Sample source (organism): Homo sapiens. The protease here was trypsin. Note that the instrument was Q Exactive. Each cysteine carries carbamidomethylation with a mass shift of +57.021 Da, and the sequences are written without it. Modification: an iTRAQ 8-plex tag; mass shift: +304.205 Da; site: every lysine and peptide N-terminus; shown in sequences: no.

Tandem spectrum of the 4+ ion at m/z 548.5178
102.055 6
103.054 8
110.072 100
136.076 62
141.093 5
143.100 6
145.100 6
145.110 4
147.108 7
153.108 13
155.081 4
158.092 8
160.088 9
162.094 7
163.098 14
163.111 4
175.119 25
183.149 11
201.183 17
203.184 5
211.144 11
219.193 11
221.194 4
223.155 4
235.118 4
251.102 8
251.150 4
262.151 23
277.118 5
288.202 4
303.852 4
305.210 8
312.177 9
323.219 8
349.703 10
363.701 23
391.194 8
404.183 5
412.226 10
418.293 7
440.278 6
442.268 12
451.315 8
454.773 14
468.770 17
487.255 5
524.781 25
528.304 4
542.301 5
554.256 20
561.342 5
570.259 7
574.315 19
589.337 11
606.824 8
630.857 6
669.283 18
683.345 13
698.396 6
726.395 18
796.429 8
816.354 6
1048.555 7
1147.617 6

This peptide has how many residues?
Its length is 14 residues.

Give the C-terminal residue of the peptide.
R (arginine).

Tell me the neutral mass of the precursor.
The neutral mass is 2190.042 Da, from (m/z − 1.00728) × 4.

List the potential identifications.
HFHPLFEYFDYESR - secure, 99%

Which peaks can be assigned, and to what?
| m/z | ion |
|---|---|
| 110.072 | H immonium |
| 136.076 | Y immonium |
| 175.119 | y1 |
| 363.701 | b3^2 |
| 262.151 | y2 |
| 554.256 | y4 |
| 669.283 | y5 |
| 726.395 | b3 |
| 468.770 | b5^2 |
| 442.268 | b1 |
| 589.337 | b2 |
| 183.149 | internal PL-28 |
| 211.144 | internal PL |
| 412.226 | b4^2 |
| 606.824 | b7^2 |
| 391.194 | y3 |
| 158.092 | y1-17 |
| 305.210 | whole tag |
| 102.055 | E immonium |
| 698.396 | a3 |
| 816.354 | y6 |
| 487.255 | internal PLFE |
| 542.301 | b6^2 |
| 277.118 | internal FE |
| 561.342 | a2 |
| 235.118 | internal HP |

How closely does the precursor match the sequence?
Calculation gives m/z 548.5192, hence an error of -2.6 ppm.

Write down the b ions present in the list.
b1, b2, b3, b4, b5, b6 and b7.

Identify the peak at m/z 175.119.
m/z 175.119 is labelled y1, which refers to the last residue (R), charge 1+.